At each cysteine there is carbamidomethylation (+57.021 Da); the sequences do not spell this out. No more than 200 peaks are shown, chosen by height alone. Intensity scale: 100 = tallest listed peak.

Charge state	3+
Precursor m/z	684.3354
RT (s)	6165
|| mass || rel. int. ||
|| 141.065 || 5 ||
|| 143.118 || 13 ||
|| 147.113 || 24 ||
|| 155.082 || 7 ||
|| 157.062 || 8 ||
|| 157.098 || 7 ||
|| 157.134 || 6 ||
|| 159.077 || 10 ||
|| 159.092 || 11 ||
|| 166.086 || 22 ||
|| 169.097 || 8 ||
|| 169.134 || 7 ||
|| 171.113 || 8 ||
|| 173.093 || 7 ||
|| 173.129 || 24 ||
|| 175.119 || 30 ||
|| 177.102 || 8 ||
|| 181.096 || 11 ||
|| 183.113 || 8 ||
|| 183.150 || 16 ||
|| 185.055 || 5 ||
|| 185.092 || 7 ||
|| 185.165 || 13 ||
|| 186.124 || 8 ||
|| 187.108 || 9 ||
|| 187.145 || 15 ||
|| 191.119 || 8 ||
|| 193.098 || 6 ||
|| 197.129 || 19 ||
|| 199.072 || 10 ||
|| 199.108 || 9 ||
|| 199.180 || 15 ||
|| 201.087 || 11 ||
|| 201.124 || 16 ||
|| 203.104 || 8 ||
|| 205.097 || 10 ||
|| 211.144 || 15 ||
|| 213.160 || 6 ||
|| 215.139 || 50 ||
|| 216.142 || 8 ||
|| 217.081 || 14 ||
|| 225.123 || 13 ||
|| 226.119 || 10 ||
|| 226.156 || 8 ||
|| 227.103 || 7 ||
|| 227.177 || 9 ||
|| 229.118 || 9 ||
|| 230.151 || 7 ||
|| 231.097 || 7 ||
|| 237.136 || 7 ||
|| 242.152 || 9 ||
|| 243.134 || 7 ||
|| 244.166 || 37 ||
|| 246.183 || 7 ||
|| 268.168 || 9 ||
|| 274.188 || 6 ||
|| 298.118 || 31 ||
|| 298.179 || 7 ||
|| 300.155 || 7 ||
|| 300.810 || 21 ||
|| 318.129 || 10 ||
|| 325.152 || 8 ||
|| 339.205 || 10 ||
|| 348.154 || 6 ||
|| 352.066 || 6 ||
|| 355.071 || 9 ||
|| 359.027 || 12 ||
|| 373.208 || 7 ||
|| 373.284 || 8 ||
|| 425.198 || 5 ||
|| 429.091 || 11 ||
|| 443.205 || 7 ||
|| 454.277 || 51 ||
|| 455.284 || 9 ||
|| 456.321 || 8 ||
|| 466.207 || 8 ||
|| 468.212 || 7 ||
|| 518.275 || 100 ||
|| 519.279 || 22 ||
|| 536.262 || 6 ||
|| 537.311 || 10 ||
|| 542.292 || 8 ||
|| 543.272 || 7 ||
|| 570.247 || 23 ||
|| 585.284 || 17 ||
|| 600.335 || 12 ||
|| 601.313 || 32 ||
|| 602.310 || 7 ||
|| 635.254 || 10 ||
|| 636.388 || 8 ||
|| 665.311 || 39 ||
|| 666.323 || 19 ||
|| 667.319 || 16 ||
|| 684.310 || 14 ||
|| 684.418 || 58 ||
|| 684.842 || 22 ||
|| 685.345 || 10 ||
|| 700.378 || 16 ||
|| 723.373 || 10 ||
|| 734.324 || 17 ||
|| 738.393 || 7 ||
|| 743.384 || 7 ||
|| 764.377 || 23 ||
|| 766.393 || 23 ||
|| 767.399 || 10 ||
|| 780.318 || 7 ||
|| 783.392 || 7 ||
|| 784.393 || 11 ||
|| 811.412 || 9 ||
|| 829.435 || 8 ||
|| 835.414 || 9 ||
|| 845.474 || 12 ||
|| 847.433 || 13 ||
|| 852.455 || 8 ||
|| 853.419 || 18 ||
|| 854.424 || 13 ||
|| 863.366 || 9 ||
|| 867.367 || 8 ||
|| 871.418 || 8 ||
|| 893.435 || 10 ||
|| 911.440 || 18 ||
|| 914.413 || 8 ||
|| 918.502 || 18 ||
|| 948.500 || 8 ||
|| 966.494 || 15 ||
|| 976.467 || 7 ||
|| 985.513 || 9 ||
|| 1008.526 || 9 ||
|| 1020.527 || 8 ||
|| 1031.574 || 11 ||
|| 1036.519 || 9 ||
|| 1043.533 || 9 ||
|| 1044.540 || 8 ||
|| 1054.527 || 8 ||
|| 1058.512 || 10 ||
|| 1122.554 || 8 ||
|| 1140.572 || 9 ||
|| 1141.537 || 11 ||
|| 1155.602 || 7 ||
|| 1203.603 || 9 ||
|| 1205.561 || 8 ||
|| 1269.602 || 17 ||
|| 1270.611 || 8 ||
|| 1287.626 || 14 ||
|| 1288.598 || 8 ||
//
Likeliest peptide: ELGFTHVSLSSEVM[Oxidation]PM[Oxidation]VR (prob. 90%)
PTMs: oxidation on M14 and oxidation on M16
Monoisotopic mass: 2049.9863 Da
Mass error: -1.0 ppm
Share of listed intensity explained: 32%
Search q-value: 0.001
From protein: 5-oxoprolinase (Oplah, P97608)
Precursor neutral mass: 2049.984 Da
Order taken from the database: E1-L2, F4-V7, L9-S11, P15-M16
Ions assigned: y4 518.275 | y4-64 454.277 | a2 215.139 | y5 665.311 | y5-64 601.313 | y1 175.119 | b7-18 766.393 | y6 764.377 | y4 isotope 519.279 | b8-18 853.419 | b12-18 1269.602 | y6-64 700.378 | b9-18 966.494 | b12 1287.626 | b8-18 isotope 854.424 | b2-18 225.123 | b7 784.393 | b7-18 isotope 767.399 | y7 893.435 | y4-64 isotope 455.284 | b11-18 1140.572 | y11-64 1203.603 | a2 isotope 216.142 | b12-18 isotope 1270.611 | b8 871.418 | b3 300.155 | y5-64 isotope 602.310 | GFTH internal 443.205 | b2 243.134 | y2 274.188

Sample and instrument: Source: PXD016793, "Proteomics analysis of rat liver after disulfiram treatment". The sample was prepared from Rattus norvegicus. Experimental condition: strain: Sprague-Dawley; material: liver; treatment: none (standard diet alone); dose: 0 mg/kg body weight; medium: standard diet; time: 12 weeks. Protein digestion was performed with trypsin. Spectra from Q Exactive, fragmentation method HCD.